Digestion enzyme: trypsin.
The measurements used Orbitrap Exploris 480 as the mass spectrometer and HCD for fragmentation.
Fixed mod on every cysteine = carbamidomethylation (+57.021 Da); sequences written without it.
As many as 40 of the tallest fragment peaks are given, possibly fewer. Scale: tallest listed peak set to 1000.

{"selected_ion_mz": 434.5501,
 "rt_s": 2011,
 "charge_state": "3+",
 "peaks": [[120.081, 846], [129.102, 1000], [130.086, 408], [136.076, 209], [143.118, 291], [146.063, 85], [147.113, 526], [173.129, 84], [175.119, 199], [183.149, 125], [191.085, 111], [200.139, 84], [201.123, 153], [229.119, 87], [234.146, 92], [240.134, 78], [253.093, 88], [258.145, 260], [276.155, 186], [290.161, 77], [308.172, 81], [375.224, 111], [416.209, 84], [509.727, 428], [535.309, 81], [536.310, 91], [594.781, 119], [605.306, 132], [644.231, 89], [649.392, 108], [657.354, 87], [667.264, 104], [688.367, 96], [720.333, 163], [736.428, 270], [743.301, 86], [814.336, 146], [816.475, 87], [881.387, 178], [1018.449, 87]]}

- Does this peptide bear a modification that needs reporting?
  No, none to report.

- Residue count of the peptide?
  Residue count: 11.

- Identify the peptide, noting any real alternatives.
  LGIHDDEFVEK [99%]

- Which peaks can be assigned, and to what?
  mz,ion
129.102,y1-H2O
120.081,imm(F)
147.113,y1
509.727,y8^2+
130.086,y1-NH3
143.118,a2
258.145,y2-H2O
276.155,y2
881.387,y7
201.123,VE-CO internal
594.781,y10^2+
375.224,y3
253.093,HD internal
1018.449,y8
229.119,VE internal
308.172,GIH internal

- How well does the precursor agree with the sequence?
  Calculation gives m/z 434.5506, hence an error of -1.1 ppm.

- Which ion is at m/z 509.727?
  It is y8^2+ at m/z 509.727: the last 8 residues (HDDEFVEK), charge 2+.